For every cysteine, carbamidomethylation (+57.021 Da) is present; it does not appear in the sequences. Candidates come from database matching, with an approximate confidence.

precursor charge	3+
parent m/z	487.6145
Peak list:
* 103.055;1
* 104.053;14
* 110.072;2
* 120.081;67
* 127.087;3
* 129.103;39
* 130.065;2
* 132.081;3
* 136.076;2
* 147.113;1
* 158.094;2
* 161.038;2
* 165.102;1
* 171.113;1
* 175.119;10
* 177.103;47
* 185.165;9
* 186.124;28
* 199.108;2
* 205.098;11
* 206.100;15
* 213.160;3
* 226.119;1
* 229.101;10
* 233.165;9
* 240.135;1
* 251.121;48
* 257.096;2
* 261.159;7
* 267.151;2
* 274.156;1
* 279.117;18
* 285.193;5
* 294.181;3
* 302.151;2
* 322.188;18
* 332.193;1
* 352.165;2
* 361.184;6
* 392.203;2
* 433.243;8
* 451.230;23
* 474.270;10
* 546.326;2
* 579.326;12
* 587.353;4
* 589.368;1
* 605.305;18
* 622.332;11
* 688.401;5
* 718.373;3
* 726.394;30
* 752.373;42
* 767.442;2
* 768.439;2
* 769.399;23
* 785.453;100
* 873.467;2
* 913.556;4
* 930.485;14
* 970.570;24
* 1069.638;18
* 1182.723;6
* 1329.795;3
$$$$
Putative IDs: {"MFIVGKPTILGER": 0.99}
Modified residues: none
Molecular formula: C67H113N17O17S
Calculated mass: 1459.8221 Da
Mass error: -0.3 ppm
Bond coverage: 11 of 12
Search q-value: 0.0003
Source protein: Methionine aminopeptidase (map, A0A7H8U8Z3)
Species: Enterobacter cloacae
Order not fixed by the main ion series: G11-E12
Marked peaks: 104.053 -> imm M | 120.081 -> imm F | 158.094 -> y1-NH3 | 171.113 -> internal LG | 175.119 -> y1 | 185.165 -> internal IV-CO | 186.124 -> internal GK | 199.108 -> internal PT | 213.160 -> internal IV | 233.165 -> internal FI-CO | 251.121 -> a2 | 261.159 -> internal FI | 279.117 -> b2 | 285.193 -> internal VGK | 294.181 -> y5++ | 361.184 -> y3 | 392.203 -> b3 | 474.270 -> y4 | 587.353 -> y5 | 688.401 -> y6 | 767.442 -> y7-H2O | 785.453 -> y7 | 913.556 -> y8 | 970.570 -> y9 | 1069.638 -> y10 | 1182.723 -> y11 | 1329.795 -> y12

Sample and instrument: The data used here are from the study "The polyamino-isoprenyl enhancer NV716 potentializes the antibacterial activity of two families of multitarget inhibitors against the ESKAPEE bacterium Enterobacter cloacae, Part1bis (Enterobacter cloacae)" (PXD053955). Origin (species): Enterobacter cloacae. Conditions of this sample: strain: ATCC 23355; material: cell lysate; extract: streptavidin enrichment of click-labelled proteins. Protease for the digest: trypsin. Spectra from Q Exactive Plus. Processing: isotope clusters collapsed and converted to charge 1; other peaks left as measured.